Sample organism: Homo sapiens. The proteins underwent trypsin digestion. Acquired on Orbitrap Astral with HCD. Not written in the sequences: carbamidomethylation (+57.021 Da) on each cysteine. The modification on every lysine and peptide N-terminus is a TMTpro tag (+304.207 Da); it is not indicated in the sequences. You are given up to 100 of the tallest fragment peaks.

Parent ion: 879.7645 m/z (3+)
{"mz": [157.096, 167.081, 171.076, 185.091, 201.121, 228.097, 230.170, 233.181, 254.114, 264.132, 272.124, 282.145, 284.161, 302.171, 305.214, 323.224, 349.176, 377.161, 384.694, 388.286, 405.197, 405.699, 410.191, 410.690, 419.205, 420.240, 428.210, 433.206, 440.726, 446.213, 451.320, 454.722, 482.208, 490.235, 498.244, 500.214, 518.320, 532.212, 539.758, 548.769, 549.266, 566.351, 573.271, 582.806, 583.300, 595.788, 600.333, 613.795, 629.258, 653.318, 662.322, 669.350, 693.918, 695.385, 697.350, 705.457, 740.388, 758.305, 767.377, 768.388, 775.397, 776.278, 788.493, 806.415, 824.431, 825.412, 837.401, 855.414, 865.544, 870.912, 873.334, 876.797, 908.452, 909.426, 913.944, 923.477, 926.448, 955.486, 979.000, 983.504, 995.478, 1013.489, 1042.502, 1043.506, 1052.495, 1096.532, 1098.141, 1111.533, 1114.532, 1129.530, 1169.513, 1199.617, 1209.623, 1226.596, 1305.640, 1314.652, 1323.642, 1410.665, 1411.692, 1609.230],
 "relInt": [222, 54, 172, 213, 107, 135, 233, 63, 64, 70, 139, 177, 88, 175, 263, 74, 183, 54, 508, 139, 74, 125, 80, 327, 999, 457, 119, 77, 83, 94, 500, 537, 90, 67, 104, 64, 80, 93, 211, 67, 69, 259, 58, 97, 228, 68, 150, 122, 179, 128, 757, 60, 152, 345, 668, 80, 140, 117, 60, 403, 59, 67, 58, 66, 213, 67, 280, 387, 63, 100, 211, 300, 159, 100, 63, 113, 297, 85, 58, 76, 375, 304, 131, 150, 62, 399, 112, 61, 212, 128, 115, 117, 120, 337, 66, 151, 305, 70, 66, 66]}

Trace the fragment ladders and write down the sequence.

Precursor m/z = 879.7645, charge = 3+, neutral mass = 2636.272 Da.

In the y series, reading runs from the C-terminus and begins at water plus a proton (19.018):
y1 451.320: +432.302 = K(+304.21)
y2 566.351: +115.031 = D
y3 695.385: +129.034 = E
y4 824.431: +129.046 = E
y5 955.486: +131.055 = M
y6 1042.502: +87.016 = S
y7 1129.530: +87.028 = S
y8 1226.596: +97.066 = P
y9 1323.642: +97.046 = P
y10 1410.665: +87.023 = S
From the final y ion to the full peptide (MH+): 1226.61 = a gap, left open

b ions, from the N-terminus, starting at a proton (1.007):
b1 420.240: +419.233 = D with the terminal +304.21
b2 583.300: +163.060 = Y
b3 697.350: +114.050 = N
b4 768.388: +71.038 = A
b5 855.414: +87.026 = S
b6 926.448: +71.034 = A
b7 1013.489: +87.041 = S
b8 1114.532: +101.043 = T
b10 1314.652: +200.120 = tentatively L/I + S, or T + V, order unknown
b11 1411.692: +97.040 = P

Between the cleavages of b 1114.532 and y 1410.665, by the precursor mass: 113.09 = L/I

Result: DYNASASTISPPSSMEEDK, 2636.277 Da (calculated). Caveat: nothing in these steps tells L from I.

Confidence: 99%
Fragment matches: internal SP-CO = 157.096, internal SP-H2O = 167.081, internal SP = 185.091, internal IS = 201.121, internal PSS-H2O = 254.114, internal SPP-H2O = 264.132, internal PSS = 272.124, internal SPP = 282.145, internal STI-H2O = 284.161, internal STI = 302.171, cleaved tag = 305.214, b1 = 420.240, y1 = 451.320, internal PPSSM = 500.214, y2 = 566.351, b2 = 583.300, y8²⁺ = 613.795, internal PPSSME = 629.258, y9-H2O²⁺ = 653.318, y9²⁺ = 662.322, a3 = 669.350, y3 = 695.385, b3 = 697.350, a4 = 740.388, b4 = 768.388, y4-H2O = 806.415, y4 = 824.431, b5-H2O = 837.401, b5 = 855.414, b6-H2O = 908.452, b6-NH3 = 909.426, b6 = 926.448, y5 = 955.486, b7-H2O = 995.478, b7 = 1013.489, y6 = 1042.502, y6 M+1 = 1043.506, b8-H2O = 1096.532, y7-H2O = 1111.533, b8 = 1114.532, y7 = 1129.530, b9-H2O = 1209.623, y8 = 1226.596, y9-H2O = 1305.640, b10 = 1314.652, y9 = 1323.642, y10 = 1410.665, b11 = 1411.692